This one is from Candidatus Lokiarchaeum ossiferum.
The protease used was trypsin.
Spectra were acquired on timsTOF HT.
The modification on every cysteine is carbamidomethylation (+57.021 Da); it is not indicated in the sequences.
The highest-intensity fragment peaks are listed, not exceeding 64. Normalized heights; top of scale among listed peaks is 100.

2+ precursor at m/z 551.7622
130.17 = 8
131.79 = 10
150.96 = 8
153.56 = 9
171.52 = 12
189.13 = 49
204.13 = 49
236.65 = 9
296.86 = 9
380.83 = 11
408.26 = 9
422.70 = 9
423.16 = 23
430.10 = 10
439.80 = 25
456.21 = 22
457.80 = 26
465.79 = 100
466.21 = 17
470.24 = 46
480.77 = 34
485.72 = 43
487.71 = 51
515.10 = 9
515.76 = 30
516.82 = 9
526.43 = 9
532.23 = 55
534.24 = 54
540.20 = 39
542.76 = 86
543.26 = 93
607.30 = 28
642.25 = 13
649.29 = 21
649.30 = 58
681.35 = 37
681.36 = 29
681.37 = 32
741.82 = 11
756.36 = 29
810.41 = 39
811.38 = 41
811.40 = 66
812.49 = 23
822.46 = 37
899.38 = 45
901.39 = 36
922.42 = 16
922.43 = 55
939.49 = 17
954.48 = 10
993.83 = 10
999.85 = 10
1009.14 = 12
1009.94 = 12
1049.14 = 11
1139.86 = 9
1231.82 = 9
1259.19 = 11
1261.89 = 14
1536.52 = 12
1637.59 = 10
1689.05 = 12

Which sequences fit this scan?
YEEKPHDGK (prob. 95%)

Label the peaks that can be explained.
y2 204.13
y4 456.21
y6 681.37
y7 810.41
y8++ 470.24
b7 899.38
y8-NH3 922.43
b4-H2O 532.23
precursor-H2O++ 542.76
precursor-NH3++ 543.26

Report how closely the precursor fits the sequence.
Against the calculated m/z of 551.7618, the error is +0.7 ppm.

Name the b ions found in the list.
b7.

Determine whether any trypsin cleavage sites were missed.
There are none.